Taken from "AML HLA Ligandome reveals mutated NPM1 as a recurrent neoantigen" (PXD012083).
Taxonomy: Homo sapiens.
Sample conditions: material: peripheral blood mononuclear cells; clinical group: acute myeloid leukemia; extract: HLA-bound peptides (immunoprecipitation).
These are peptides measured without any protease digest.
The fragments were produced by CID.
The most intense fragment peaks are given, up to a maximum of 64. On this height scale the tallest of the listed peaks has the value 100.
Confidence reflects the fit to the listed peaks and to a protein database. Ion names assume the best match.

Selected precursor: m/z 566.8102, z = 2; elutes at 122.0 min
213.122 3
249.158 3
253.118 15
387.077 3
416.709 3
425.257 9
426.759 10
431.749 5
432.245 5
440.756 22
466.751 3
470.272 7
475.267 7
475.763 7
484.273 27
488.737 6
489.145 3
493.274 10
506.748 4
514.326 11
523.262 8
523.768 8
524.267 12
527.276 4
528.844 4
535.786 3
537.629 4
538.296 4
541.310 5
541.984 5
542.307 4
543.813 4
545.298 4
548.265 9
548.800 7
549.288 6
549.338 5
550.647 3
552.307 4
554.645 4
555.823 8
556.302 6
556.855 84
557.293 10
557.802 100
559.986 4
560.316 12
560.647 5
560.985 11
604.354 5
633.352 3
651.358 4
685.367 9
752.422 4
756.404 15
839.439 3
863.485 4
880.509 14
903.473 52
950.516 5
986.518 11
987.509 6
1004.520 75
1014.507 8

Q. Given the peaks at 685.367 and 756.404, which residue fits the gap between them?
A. It works out to 71.037, which fits alanine (A) (residue mass 71.037).

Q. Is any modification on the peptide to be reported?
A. The answer is no.

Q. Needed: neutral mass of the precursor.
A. 1131.606 Da, from (m/z − 1.00728) × 2.

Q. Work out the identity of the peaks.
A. 557.802 prec-18(2+) | 1004.520 y8 | 903.473 y7 | 484.273 b8(2+) | 440.756 b7(2+) | 756.404 y6 | 253.118 y2 | 880.509 b7 | 986.518 y8-18 | 685.367 y5 | 475.763 b8-17(2+) | 475.267 b8-18(2+) | 432.245 b7-17(2+) | 431.749 b7-18(2+) | 604.354 b5 | 950.516 b8-17 | 863.485 b7-17 | 213.122 b2-17

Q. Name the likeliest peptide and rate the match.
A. KTFARYLSF
ID confidence: 0.99

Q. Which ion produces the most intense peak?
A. At m/z 557.802: prec-18(2+), corresponding to the whole peptide after loss of water.

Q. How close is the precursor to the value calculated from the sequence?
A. Theory gives m/z 566.8111; the error is then -1.6 ppm.

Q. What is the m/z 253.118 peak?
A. The ion observed at m/z 253.118 is y2. It represents the last 2 residues (SF), charge 1+.